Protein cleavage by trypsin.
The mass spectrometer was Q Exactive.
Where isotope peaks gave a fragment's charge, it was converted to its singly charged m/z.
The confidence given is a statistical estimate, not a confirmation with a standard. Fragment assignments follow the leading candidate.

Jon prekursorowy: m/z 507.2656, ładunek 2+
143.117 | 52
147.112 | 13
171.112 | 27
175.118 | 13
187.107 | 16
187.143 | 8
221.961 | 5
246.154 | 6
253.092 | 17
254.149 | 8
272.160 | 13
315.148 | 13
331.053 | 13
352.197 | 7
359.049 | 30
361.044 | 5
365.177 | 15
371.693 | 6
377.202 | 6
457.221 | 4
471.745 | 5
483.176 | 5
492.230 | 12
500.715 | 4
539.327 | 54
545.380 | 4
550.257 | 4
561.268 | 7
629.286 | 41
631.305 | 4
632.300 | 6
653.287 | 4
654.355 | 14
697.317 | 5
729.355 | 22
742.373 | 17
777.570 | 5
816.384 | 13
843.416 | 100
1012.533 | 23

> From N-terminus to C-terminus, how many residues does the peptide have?
Number of residues: 9.

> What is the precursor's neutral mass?
By the relation M = (m/z − 1.00728) × 2, M is 1012.517 Da.

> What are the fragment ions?
a2 (143.12), y1 (147.11), b2 (171.11), HD internal (253.09), b3-H2O (254.15), b3 (272.16), y5++ (315.15), TIH internal (352.20), y6++ (371.69), y3 (377.20), y8++ (471.75), y4 (492.23), y5 (629.29), y6 (742.37), y7 (843.42)

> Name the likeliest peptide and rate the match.
AVTIHDTEK - 0.99

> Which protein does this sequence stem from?
Ubiquitin-like modifier-activating enzyme 6 (UBA6, A0AVT1), residues 87 to 95.